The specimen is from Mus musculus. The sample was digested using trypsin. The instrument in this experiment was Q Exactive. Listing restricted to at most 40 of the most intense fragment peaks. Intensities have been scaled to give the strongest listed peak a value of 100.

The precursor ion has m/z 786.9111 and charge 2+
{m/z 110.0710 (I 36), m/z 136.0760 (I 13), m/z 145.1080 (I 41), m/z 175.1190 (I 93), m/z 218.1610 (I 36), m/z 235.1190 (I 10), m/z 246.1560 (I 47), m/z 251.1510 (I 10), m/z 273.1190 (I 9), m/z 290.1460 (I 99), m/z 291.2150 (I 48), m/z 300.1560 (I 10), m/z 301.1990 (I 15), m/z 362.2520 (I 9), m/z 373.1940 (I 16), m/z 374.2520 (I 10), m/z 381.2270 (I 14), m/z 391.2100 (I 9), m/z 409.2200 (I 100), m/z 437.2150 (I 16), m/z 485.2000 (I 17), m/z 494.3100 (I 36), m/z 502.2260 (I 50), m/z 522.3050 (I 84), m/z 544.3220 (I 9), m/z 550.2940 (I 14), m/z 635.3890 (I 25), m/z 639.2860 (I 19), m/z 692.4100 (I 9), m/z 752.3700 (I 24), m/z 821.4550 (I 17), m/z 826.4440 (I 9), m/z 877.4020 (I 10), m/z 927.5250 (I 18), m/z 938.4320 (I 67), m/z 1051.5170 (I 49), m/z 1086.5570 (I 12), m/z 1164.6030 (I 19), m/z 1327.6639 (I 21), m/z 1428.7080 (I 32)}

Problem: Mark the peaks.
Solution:
m/z 110.07: H immonium
m/z 136.08: Y immonium
m/z 145.11: intact tag
m/z 175.12: y1
m/z 218.16: a1
m/z 235.12: HP internal
m/z 246.16: b1
m/z 251.15: LH internal
m/z 273.12: y2-NH3
m/z 290.15: y2
m/z 300.16: IGE internal
m/z 381.23: a2
m/z 391.21: b2-H2O
m/z 409.22: b2
m/z 437.22: GELH internal
m/z 485.20: y4-NH3
m/z 494.31: a3
m/z 502.23: y4
m/z 522.31: b3
m/z 635.39: b4
m/z 639.29: y5
m/z 692.41: b5
m/z 752.37: y6
m/z 821.46: b6
m/z 938.43: y8
m/z 1051.52: y9
m/z 1164.60: y10
m/z 1327.66: y11

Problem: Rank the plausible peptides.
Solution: [+144.1021]-TYIIGELHPDDR
Conf.: very strong, 99%

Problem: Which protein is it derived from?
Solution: Cytochrome b5 (Cyb5a, P56395), residues 78 to 89.

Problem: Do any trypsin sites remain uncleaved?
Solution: Missed sites: 0.

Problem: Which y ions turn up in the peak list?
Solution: y1, y2, y4, y5, y6, y8, y9, y10 and y11.

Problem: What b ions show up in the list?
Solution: b1, b2, b3, b4, b5 and b6.